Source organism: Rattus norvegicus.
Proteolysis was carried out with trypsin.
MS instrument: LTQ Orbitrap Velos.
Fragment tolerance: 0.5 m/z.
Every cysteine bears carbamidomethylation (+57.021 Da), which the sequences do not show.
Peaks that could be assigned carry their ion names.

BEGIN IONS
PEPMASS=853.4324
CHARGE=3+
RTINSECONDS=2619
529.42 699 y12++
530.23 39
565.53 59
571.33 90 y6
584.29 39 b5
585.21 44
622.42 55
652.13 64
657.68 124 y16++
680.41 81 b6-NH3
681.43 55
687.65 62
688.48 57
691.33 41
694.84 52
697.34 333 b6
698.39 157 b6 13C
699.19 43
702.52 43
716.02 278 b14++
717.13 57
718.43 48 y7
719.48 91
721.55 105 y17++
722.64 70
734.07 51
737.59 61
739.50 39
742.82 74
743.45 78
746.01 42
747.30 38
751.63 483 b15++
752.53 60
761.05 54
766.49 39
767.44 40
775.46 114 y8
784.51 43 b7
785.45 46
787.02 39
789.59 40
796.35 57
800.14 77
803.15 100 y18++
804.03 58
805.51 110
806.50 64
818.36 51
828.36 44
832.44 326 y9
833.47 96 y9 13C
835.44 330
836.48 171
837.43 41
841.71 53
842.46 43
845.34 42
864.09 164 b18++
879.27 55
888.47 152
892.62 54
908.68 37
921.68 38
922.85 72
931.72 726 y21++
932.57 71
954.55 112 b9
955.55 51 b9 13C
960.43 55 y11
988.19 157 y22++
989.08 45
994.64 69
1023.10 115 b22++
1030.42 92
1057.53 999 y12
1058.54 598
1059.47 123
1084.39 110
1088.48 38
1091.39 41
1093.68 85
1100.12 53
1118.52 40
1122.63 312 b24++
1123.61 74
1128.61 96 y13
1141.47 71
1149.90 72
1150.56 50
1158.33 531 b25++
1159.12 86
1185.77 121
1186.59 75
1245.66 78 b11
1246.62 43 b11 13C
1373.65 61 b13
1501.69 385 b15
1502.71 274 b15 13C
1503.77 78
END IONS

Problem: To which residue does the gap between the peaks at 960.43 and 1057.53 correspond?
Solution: For a gap of 97.10, the match is proline (P), with residue mass 97.05.

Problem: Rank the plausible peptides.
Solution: {"VCNPIISGLYQGAGAPGAGGFGAQAPK": "99%"}

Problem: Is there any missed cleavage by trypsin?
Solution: No missed cleavages.

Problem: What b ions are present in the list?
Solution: b5, b6, b7, b9, b11, b13, b14, b15, b18, b22, b24 and b25.